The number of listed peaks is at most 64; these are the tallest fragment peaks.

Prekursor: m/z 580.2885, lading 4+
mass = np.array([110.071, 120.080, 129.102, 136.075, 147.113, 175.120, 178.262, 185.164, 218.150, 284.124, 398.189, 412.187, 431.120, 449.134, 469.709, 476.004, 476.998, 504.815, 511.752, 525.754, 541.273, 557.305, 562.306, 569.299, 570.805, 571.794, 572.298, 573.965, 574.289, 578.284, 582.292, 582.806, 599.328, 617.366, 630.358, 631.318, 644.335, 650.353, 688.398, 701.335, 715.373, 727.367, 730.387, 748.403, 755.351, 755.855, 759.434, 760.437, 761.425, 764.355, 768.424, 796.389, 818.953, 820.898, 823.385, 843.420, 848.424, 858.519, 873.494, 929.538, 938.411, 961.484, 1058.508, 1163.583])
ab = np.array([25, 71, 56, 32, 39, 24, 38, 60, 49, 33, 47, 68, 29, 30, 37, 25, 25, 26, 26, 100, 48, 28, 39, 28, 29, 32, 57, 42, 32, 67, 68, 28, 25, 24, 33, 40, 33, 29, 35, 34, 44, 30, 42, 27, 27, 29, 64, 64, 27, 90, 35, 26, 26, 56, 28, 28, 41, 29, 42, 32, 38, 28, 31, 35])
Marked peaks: y1 +K = 147.113; y2 +A = 218.150; y5 +HAD = 541.273; y9 = 1058.508; y10++ +P = 578.284; y13++ +LNL = 748.403; b7 = 823.385; b7++ = 412.187; b9++ +LN = 525.754; b10 +L = 1163.583; b10++ = 582.292; b14++ = 796.389; y1-H2O = 129.102; Imm-H = 110.071; Imm-F = 120.080
Peptide call: IRDDEGHLNLPPSFWHADAK [0.90]
Modified residues: none
Formula: C104H152N30O31
Calculated mass: 2317.1240 Da
Precursor mass error: +0.4 ppm
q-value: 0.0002
Measured neutral mass: 2317.125 Da
Residues whose order the peaks leave open: I1-H7, L8-N9, P12-F14, H16-D18

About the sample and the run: The sample: organism: Saccharomyces cerevisiae. Enzyme used for proteolysis: trypsin. Precursor fragmentation: HCD.